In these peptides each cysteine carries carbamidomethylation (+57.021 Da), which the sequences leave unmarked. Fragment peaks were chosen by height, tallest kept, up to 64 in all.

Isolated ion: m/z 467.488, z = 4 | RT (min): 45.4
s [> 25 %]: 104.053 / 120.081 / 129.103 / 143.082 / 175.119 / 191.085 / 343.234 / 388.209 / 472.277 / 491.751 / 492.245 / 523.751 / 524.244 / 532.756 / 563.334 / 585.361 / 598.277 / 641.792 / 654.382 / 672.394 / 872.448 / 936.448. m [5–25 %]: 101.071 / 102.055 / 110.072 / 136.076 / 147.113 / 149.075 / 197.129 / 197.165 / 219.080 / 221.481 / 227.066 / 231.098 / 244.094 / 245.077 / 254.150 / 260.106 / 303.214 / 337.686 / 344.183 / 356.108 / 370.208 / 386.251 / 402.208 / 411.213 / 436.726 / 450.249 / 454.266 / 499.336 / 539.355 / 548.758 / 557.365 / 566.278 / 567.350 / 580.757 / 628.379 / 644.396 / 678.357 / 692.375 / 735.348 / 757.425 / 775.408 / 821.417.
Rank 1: KLTELSMQDEELM[Oxidation]KR
Reliability: very strong, 99%
Not ruled out: -
Modified residues: oxidation on M13
Calculated monoisotopic mass: 1865.9227 Da
Intensity explained: 70%
Backbone bonds with an ion: 12 of 14
From protein: Mitochondrial import inner membrane translocase subunit Tim10 (TIMM10, P62072)
Protein positions: 68-82
Taxon: Homo sapiens
What each peak is: Q immonium = 101.071; E immonium = 102.055; M immonium = 104.053; y1 = 175.119; int(SM-CO) = 191.085; int(SM) = 219.080; int(DE-H2O) = 227.066; int(TE) = 231.098; int(QD) = 244.094; int(DE) = 245.077; int(MQ) = 260.106; y2 = 303.214; y5-H2O^2+ = 337.686; b3 = 343.234; int(LTE) = 344.183; y3-CH4SO = 386.251; y6-H2O^2+ = 402.208; y6^2+ = 411.213; y3 = 450.249; b4-H2O = 454.266; b4 = 472.277; y4-CH4SO = 499.336; y8-H2O^2+ = 523.751; y8-NH3^2+ = 524.244; y8^2+ = 532.756; a5 = 557.365; y4 = 563.334; y9-CH4SO^2+ = 566.278; b5-H2O = 567.350; b5 = 585.361; y9^2+ = 598.277; y5-CH4SO = 628.379; y10^2+ = 641.792; a6 = 644.396; b6-H2O = 654.382; b6 = 672.394; y5 = 692.375; y6-CH4SO = 757.425; y6 = 821.417; y7-CH4SO = 872.448; y7 = 936.448

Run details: The sample material stems from Homo sapiens. Sample conditions: material: bladder tissue; method: LC-MS/MS, Q Exactive HF. Protease: trypsin. Fragmentation was carried out by HCD.